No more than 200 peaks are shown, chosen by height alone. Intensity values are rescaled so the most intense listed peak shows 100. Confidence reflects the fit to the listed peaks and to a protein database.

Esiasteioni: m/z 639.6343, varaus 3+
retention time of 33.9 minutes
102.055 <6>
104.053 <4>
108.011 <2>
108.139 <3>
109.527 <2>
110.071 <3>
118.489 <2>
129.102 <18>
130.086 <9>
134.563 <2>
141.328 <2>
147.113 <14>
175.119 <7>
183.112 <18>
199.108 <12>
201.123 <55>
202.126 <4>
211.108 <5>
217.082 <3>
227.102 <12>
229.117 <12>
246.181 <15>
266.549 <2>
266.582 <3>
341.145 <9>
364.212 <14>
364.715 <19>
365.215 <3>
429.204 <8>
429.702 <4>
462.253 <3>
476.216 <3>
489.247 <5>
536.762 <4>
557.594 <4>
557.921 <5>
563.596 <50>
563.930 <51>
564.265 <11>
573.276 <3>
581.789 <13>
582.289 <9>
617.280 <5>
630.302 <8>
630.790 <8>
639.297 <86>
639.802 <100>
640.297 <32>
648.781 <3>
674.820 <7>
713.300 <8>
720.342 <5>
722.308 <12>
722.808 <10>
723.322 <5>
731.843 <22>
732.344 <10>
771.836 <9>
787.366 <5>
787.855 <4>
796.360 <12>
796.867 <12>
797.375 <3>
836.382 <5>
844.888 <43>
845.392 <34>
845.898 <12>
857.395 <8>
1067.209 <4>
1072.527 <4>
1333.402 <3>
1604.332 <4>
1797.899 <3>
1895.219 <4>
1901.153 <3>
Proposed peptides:
#1 EVPENFESKHEESEVK (0.99)
Modifications: none
Precursor mass error: +0.6 ppm
Intensity explained: 55%
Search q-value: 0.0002
Assigned peaks: 147.113 (y(1)+), 246.181 (y(2)+), 462.253 (y(4)+), 720.342 (y(6)+), 857.395 (y(7)+), 429.204 (y(7)++), 1072.527 (y(9)+), 536.762 (y(9)++), 674.820 (y(11)++), 731.843 (y(12)++), 796.360 (y(13)++), 844.888 (y(14)++), 563.596 (y(14)+++), 229.117 (b(2)+), 771.836 (b(13)++), 129.102 (y(1)-H2O+), 130.086 (y(1)-NH3+), 723.322 (y(12)-NH3++), 787.366 (y(13)-H2O++), 787.855 (y(13)-NH3++), 836.382 (y(14)-NH3++), 211.108 (b(2)-H2O+), 102.055 (a(1)+), 201.123 (a(2)+), 199.108 (internal PE-CO), 217.082 (internal ES), 227.102 (internal PE), 341.145 (internal PEN), 110.071 (Imm-H), 202.126 (a(2)+ 13C), 429.702 (y(7)++ 13C), 563.930 (y(14)+++ 13C), 564.265 (y(14)+++ 13C2), 732.344 (y(12)++ 13C), 796.867 (y(13)++ 13C), 797.375 (y(13)++ 13C2), 845.392 (y(14)++ 13C), 845.898 (y(14)++ 13C2)

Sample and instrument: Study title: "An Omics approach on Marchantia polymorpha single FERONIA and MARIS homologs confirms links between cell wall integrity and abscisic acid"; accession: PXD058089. In terms of species, the sample is from Marchantia polymorpha. Experimental condition: run type: fraction series; material: thallus with rhizoids; pooled conditions: Tak-1, Tak-2, Mpfer-1, Mpmri-1; extract: strong cation exchange fractionation; fraction: SCX fraction 7. The protein sample was treated with trypsin for digestion. Instrument: Q Exactive Plus (fragmentation by HCD).